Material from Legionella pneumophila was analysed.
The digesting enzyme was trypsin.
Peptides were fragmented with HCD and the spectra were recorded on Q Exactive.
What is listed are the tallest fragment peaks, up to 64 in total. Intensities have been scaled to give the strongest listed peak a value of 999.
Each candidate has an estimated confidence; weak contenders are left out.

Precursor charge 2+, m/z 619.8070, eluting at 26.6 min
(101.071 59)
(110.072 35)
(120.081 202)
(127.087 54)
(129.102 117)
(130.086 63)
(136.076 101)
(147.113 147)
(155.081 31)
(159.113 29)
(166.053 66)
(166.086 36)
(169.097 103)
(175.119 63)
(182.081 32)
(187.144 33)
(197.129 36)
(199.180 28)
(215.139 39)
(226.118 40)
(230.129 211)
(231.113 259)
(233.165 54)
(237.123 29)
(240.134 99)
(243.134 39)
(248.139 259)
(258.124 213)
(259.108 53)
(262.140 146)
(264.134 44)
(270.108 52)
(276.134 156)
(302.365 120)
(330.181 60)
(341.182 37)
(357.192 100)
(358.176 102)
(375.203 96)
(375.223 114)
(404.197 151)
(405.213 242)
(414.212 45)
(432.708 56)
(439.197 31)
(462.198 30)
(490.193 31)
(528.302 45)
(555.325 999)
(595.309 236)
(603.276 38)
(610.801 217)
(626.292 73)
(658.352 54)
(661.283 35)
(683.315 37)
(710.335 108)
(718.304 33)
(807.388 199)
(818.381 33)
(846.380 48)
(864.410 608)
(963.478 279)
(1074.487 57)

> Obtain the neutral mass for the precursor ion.
The calculation (m/z − 1.00728) × 2 returns 1237.599 Da.

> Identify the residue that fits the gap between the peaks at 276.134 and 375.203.
Subtraction gives 99.069, which matches the residue mass of valine (V) (99.068).

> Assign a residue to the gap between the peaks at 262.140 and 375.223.
Taking the difference yields 113.083, in agreement with leucine or isoleucine (L/I), residue mass 113.084.

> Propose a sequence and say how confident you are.
QFVGPDGYLDK [99%]

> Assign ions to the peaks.
101.071 (a1), 120.081 (imm F), 127.087 (int GP-CO), 129.102 (y1-H2O), 130.086 (y1-NH3), 136.076 (imm Y), 147.113 (y1), 155.081 (int GP), 248.139 (a2), 258.124 (b2-H2O), 259.108 (b2-NH3), 262.140 (y2), 270.108 (int GPD), 276.134 (b2), 357.192 (b3-H2O), 358.176 (b3-NH3), 375.203 (b3), 375.223 (y3), 404.197 (y7++), 414.212 (b4-H2O), 432.708 (y8++), 595.309 (y5), 610.801 (precursor-H2O++), 626.292 (b6-H2O), 661.283 (int PDGYLD), 683.315 (b7-H2O), 710.335 (y6), 807.388 (y7), 846.380 (b8-H2O), 864.410 (y8), 963.478 (y9), 1074.487 (b10-H2O)

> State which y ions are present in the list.
y1, y2, y3, y5, y6, y7, y8 and y9.

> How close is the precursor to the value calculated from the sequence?
The m/z should be 619.8062 in theory, so the error is +1.2 ppm.

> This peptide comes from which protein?
DUF1574 domain-containing protein (C3928_04640, A0A2S6F1M0), residues 364 to 374; the same sequence is also encoded elsewhere (other genes: 2).